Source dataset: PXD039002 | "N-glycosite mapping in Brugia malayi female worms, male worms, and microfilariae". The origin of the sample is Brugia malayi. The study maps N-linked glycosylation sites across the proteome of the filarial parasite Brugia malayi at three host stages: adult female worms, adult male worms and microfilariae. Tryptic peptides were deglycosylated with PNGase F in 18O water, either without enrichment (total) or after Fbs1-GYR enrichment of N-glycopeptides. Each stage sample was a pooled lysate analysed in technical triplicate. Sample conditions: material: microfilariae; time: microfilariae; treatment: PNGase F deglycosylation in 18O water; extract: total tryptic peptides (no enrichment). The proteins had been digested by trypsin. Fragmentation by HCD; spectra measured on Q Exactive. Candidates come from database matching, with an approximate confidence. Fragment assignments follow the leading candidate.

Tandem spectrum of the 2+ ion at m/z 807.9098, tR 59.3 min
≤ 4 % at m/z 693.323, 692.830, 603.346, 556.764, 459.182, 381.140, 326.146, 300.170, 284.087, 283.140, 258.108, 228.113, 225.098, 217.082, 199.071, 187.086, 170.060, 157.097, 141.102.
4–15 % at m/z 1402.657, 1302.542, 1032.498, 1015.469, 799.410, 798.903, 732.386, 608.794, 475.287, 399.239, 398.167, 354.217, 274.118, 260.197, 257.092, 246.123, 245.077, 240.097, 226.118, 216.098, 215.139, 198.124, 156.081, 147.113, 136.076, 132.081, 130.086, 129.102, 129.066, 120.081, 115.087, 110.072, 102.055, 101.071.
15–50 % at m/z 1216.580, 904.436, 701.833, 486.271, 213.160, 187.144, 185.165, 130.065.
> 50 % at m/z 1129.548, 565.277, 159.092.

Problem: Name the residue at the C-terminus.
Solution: Lysine, symbol K.

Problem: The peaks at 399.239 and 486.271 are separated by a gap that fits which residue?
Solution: The residue mass of serine (S) is 87.032, which matches the gap of 87.032.

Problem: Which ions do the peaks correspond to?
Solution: 147.113 (y1), 260.197 (y2), 475.287 (y4), 603.346 (y5), 732.386 (y6), 904.436 (y8), 1032.498 (y9), 1129.548 (y10), 565.277 (y10 2+), 1216.580 (y11), 608.794 (y11 2+), 1402.657 (y12), 701.833 (y12 2+), 213.160 (b2), 399.239 (b3), 486.271 (b4), 129.102 (y1-H2O), 130.086 (y1-NH3), 1015.469 (y9-NH3), 556.764 (y10-NH3 2+), 692.830 (y12-H2O 2+), 693.323 (y12-NH3 2+), 185.165 (a2), 798.903 (precursor-H2O 2+), 198.124 (int(PQ-CO)), 216.098 (int(QS)), 217.082 (int(DE-CO)), 226.118 (int(PQ)), 240.097 (int(EQ-H2O)), 245.077 (int(DE)), 246.123 (int(WS-CO)), 258.108 (int(EQ)), 274.118 (int(WS)), 283.140 (int(PQG)), 300.170 (int(IW)), 398.167 (int(PQGD)), 101.071 (imm Q), 102.055 (imm E), 159.092 (imm W), 799.410 (precursor-H2O 2+ isotope)

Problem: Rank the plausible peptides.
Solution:
1. VIWSPQGDEQSQLK	99%